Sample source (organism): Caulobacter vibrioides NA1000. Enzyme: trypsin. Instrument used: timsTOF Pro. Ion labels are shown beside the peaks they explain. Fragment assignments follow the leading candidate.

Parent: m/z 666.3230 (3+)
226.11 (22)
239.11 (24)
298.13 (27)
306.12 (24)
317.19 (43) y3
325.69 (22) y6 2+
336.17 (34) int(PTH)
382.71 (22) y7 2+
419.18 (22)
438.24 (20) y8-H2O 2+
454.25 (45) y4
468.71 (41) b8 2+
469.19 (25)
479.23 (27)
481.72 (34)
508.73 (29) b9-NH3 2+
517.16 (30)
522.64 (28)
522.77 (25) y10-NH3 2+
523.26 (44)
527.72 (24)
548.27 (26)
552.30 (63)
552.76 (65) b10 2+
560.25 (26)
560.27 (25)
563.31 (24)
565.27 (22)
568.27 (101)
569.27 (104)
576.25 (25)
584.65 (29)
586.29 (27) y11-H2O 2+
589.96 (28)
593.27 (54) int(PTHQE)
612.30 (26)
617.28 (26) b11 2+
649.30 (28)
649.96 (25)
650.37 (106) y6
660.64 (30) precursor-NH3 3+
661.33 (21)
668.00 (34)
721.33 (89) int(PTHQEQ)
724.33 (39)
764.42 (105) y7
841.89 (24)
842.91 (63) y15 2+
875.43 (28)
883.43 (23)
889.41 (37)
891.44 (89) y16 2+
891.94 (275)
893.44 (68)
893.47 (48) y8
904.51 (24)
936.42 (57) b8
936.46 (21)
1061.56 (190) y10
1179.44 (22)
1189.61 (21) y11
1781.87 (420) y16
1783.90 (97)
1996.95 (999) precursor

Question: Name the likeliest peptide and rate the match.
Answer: SQPTHQEQPAENPVHAAR
Match probability: 99%

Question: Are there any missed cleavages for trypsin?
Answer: The peptide contains none.